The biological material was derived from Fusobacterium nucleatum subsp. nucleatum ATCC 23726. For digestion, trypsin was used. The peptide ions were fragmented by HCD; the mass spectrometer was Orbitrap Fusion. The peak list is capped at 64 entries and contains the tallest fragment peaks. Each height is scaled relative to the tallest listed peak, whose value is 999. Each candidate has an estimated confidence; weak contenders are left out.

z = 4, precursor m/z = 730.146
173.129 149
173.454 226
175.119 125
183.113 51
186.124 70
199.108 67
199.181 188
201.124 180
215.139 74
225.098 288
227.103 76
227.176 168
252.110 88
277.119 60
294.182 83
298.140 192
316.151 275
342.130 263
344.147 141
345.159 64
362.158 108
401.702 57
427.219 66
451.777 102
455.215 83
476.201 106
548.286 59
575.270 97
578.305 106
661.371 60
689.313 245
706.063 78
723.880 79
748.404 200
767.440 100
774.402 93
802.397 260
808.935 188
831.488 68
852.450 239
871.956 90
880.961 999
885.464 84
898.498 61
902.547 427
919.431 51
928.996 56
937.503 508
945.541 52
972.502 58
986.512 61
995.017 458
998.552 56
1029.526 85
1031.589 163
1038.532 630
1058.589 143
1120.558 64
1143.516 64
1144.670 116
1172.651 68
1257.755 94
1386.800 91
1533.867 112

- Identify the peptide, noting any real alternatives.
  SHHNVGGLPEDLKFELLEPLRELFK (99%)

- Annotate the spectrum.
  225.098 b2, 294.182 y2, 342.130 internal PED, 344.147 b3-H2O, 345.159 b7 2+, 362.158 b3, 401.702 b8 2+, 451.777 y7 2+, 455.215 internal LPED, 476.201 b4, 575.270 b5, 689.313 b7, 706.063 y17 3+, 767.440 y12 2+, 774.402 a8, 802.397 b8, 831.488 y13 2+, 898.498 y23 3+, 902.547 y7, 945.541 y15 2+, 1031.589 y8, 1058.589 y17 2+, 1143.516 b11, 1144.670 y9, 1257.755 y10, 1386.800 y11, 1533.867 y12
Looks chimeric with: LSDLGSGIYREIHSLLMER, charge 3, m/z 730.39; its peaks: 175.119 y1, 201.124 b2, 316.151 b3, 548.286 y4, 661.371 y5, 748.404 y6, 885.464 y7, 998.552 y8